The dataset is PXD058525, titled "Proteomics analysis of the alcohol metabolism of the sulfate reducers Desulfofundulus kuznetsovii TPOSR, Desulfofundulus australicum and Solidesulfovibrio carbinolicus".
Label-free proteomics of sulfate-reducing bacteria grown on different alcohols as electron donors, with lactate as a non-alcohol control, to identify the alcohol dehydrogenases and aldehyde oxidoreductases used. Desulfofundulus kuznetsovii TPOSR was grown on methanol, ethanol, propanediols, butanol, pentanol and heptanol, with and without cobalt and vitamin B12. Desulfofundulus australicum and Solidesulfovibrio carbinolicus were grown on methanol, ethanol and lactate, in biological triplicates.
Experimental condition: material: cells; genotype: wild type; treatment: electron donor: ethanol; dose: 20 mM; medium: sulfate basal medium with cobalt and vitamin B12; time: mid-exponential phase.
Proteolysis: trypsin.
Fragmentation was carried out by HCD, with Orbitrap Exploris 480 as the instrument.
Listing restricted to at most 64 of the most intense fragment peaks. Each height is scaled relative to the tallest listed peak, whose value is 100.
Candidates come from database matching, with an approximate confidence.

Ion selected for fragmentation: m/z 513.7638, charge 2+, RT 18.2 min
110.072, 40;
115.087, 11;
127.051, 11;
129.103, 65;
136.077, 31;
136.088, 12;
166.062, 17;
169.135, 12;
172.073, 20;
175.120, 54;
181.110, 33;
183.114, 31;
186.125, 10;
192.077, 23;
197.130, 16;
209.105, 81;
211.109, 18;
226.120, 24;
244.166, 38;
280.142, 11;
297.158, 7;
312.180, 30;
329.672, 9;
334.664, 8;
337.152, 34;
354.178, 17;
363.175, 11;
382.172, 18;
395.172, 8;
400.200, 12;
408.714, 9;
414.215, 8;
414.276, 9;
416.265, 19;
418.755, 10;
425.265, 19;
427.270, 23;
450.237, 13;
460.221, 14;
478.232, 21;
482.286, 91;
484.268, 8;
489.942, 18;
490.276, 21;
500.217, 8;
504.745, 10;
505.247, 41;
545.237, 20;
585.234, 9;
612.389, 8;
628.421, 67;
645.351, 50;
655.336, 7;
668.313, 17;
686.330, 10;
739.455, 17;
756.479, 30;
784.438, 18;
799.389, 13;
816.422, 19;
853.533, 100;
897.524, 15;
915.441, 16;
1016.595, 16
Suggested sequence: (-17.03)-QVGNYGLHR
Estimated confidence: near certain, 99%
Precursor error: +8.5 ppm
Cleavages seen: 6 of 8
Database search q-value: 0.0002
Precursor neutral mass: 1025.513 Da
Order not shown by the fragments: Q1-V2, G3-N4
Peak assignments: imm. H = 110.07, imm. Y = 136.08, y1 = 175.12, a2 = 183.11, b2 = 211.11, y2 = 312.18, a4 = 354.18, b4 = 382.17, y7-NH3++ = 400.20, y7++ = 408.71, y3 = 425.27, y4 = 482.29, p-NH3++ = 505.25, b5 = 545.24, b6-NH3 = 585.23, y5 = 645.35, y7-NH3 = 799.39, y7 = 816.42
Probably co-isolated: AHADKYPQLVQLR [z=3] - b2 = 209.11, b3 = 280.14, b4 = 395.17, y3 = 416.27, y5 = 628.42, b6 = 686.33, y6 = 756.48, y7 = 853.53, y8 = 1016.60